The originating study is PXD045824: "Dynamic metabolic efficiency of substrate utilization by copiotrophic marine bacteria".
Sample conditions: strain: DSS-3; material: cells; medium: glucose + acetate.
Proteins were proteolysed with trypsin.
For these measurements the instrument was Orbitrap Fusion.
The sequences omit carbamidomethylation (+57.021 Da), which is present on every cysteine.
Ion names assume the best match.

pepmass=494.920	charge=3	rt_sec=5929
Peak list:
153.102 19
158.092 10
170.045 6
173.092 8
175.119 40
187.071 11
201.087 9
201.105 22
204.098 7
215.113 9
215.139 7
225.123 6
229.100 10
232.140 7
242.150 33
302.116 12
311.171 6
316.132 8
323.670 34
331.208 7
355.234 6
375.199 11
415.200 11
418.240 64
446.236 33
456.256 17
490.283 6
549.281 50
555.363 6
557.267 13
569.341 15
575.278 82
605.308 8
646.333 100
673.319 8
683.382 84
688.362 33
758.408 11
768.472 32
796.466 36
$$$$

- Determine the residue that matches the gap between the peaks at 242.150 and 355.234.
  The residue matching the gap of 113.084 is leucine or isoleucine (L/I), residue mass 113.084.

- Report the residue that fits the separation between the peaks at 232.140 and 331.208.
  The interval measures 99.068 and matches valine (V), residue mass 99.068.

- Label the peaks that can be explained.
  646.333 y6; 418.240 y4; 549.281 y5; 175.119 y1; 323.670 y6(2+); 242.150 b2; 201.105 int(PM-CO); 415.200 int(PMSV); 158.092 y1-NH3; 229.100 int(PM); 215.113 y2-NH3; 316.132 int(PMS); 232.140 y2; 331.208 y3; 225.123 b2-NH3; 355.234 b3

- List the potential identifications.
  1. LQLSMTYPMSVGR: 0.99
Apparently also in the isolation window: DRLALNIIEAAER [z=3] - 375.199 y3; 446.236 y4; 456.256 b4; 569.341 b5; 575.278 y5; 683.382 b6; 688.362 y6; 796.466 b7